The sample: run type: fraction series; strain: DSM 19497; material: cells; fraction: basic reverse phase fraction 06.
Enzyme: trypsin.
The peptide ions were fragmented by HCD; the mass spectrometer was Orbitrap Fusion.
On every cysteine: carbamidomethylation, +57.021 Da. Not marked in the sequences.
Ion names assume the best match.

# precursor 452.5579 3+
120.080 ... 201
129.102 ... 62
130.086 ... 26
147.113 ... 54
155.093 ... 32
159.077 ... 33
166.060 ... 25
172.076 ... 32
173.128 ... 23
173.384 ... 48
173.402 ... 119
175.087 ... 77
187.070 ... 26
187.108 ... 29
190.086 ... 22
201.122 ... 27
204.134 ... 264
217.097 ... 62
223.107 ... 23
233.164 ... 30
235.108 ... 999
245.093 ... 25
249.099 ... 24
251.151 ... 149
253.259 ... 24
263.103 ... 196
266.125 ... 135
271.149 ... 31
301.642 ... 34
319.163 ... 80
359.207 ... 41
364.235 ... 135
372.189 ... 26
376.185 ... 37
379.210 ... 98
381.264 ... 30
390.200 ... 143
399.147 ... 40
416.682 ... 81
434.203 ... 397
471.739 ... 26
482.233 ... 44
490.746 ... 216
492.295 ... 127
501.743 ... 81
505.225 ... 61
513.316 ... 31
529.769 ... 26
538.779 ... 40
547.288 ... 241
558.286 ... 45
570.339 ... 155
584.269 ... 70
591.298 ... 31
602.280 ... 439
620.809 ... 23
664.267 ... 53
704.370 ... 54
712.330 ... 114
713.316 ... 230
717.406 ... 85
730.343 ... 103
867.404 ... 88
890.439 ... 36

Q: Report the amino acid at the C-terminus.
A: Lysine, symbol K.

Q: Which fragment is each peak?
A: 147.11 y1 | 204.13 y2 | 319.16 y3 | 390.20 y4 | 505.23 y5 | 602.28 y6 | 301.64 y6^2 | 730.34 y7 | 867.40 y8 | 434.20 y8^2 | 490.75 y9^2 | 547.29 y10^2 | 620.81 y11^2 | 263.10 b2 | 376.19 b3 | 129.10 y1-H2O | 130.09 y1-NH3 | 187.11 y2-NH3 | 372.19 y4-H2O | 713.32 y7-NH3 | 482.23 y9-NH3^2 | 538.78 y10-NH3^2 | 245.09 b2-H2O | 235.11 a2 | 159.08 internal-N[Deamidated]A-CO | 187.07 internal-N[Deamidated]A | 251.15 internal-LH | 266.13 internal-HQ | 364.24 internal-LLH | 379.21 internal-LHQ | 492.30 internal-LLHQ | 120.08 imm F

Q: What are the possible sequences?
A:
1. DFLLHQPN[Deamidated]AN[Deamidated]GK	0.99

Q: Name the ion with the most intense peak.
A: The peak at m/z 235.108 is the ion a2, which here means the first 2 residues (DF), charge 1+, minus CO.